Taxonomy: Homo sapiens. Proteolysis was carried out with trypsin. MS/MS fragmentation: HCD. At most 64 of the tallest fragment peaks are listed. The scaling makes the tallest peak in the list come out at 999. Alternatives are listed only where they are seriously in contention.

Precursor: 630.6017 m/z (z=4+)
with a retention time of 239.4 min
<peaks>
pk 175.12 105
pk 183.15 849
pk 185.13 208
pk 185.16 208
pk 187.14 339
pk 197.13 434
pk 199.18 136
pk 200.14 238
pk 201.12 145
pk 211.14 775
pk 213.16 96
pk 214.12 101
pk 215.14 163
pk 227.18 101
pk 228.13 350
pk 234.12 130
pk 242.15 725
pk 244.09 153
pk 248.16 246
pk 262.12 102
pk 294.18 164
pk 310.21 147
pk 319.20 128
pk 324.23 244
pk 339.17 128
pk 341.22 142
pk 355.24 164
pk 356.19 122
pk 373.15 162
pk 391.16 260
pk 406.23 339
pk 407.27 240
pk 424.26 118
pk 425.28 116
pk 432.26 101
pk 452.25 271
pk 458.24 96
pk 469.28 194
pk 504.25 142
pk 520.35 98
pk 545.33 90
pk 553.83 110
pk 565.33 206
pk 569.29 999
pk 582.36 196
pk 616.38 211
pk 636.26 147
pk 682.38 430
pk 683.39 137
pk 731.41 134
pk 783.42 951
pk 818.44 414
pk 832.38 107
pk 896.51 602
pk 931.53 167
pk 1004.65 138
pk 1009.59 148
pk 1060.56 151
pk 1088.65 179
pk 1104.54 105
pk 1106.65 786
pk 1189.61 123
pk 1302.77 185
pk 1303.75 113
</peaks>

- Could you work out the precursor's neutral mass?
  The neutral mass is 2518.378 Da, from (m/z − 1.00728) × 4.

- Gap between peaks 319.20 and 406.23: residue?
  They sit 87.03 apart, and that matches serine (S) (residue mass 87.03).

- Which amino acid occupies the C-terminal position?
  The residue is lysine (K).

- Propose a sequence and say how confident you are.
  GAILNISSGSGM(+15.99)LPVPLLTIYSATK
Est. probability: 99%

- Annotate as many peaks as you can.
  y5 569.29
y7 783.42
int LP-CO 183.15
y10 1106.65
int LP 211.14
b3 242.15
y8 896.51
int PV 197.13
y6 682.38
int LN 228.13
int LT-CO 187.14
y4 406.23
b5-NH3 452.25
y2 248.16
int PLL 324.23
int LN-CO 200.14
int AI 185.13
b6-NH3 565.33
b6 582.36
b5 469.28
y12 1302.77
int PVP 294.18
b4 355.24
int LT 215.14
y9 1009.59
int LPV 310.21
int IS 201.12
int ILN 341.22
int IL-CO 199.18
y3 319.20
int PLLT 425.28
y10²⁺ 553.83
b12 1104.54
int IL 227.18
int PVPLL 520.35

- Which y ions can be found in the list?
  y2, y3, y4, y5, y6, y7, y8, y9, y10 and y12.

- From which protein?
  Very-long-chain 3-oxoacyl-CoA reductase (HSD17B12, Q53GQ0), residues 182 to 206.

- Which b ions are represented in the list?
  b3, b4, b5, b6 and b12.

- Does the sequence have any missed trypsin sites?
  No.